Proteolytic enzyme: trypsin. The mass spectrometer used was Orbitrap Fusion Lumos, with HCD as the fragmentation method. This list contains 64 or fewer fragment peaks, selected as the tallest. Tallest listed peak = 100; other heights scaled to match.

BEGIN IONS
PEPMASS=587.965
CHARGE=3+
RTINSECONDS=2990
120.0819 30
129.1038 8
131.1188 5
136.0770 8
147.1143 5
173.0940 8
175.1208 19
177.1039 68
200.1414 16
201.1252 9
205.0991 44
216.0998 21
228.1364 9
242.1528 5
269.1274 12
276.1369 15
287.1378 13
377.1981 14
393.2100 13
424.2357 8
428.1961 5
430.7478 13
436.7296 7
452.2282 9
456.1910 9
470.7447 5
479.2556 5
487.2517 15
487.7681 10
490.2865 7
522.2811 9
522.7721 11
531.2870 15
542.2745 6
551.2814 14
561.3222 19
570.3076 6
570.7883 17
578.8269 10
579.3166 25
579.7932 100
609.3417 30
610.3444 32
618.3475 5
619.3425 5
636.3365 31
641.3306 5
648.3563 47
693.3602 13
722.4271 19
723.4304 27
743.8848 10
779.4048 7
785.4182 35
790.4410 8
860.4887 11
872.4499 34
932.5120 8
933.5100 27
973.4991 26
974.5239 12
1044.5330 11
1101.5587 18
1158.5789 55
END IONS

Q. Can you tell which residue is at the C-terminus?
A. Arginine (R)

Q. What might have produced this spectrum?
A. GFATNIGGATSHSAIMAR (confidence 0.99)

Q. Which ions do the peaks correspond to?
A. {"579.7932": "y12^2+", "177.1039": "a2", "1158.5789": "y12", "648.3563": "y6", "205.0991": "b2", "785.4182": "y7", "872.4499": "y8", "636.3365": "y13^2+", "120.0819": "imm(F)", "973.4991": "y9", "216.0998": "internal-TN", "175.1208": "y1", "561.3222": "y5", "1101.5587": "y11", "570.7883": "y12-18^2+", "200.1414": "internal-NI-28", "276.1369": "b3", "487.2517": "y9^2+", "377.1981": "y3", "551.2814": "y11^2+", "393.2100": "y7^2+", "287.1378": "internal-ATN", "693.3602": "y14^2+", "269.1274": "internal-ATN-18", "1044.5330": "y10", "522.7721": "y10^2+", "743.8848": "y15^2+", "228.1364": "internal-NI", "173.0940": "internal-AT", "436.7296": "y8^2+", "490.2865": "y4", "779.4048": "y16^2+", "542.2745": "y11-18^2+"}

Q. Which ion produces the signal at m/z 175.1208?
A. m/z 175.1208 is due to y1, that is, the last residue (R), charge 1+.

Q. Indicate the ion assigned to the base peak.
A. m/z 579.7932 is due to y12^2+, that is, the last 12 residues (GGATSHSAIMAR), charge 2+.